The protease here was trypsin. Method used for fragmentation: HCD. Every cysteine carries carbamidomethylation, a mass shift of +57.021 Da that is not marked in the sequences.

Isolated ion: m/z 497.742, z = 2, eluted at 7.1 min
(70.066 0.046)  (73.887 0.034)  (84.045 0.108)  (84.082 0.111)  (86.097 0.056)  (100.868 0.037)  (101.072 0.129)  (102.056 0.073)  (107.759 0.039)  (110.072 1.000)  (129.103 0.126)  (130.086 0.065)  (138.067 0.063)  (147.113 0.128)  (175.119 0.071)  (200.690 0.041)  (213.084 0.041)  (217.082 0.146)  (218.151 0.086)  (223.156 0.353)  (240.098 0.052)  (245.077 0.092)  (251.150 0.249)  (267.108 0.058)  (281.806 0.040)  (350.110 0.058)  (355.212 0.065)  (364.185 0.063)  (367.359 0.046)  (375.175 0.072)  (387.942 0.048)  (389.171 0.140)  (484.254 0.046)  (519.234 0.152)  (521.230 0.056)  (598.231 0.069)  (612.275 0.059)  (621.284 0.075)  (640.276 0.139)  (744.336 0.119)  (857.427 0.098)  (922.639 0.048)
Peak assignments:
- 147.113: y1 +K
- 218.151: y2 +A
- 355.212: y3 +H
- 484.254: y4 +E
- 744.336: y6 +ME
- 857.427: y7 +L
- 251.150: b2 +HL
- 640.276: b5 +MEE
- 389.171: b6++ +H
- 129.103: y1-H2O
- 130.086: y1-NH3
- 364.185: b3-H2O
- 223.156: a2
- 267.108: int EH
- 84.045: imm E-H2O
- 84.082: imm K-NH3
- 86.097: imm L/I
- 102.056: imm E
- 110.072: imm H
Top hit: HLMEEHAK
Probability correct: 0.99
Modifications: none
Calculated mass: 993.4702 Da
Explained intensity: 67%
Measured neutral mass: 993.469 Da
Residues the ladder does not order: M3-E4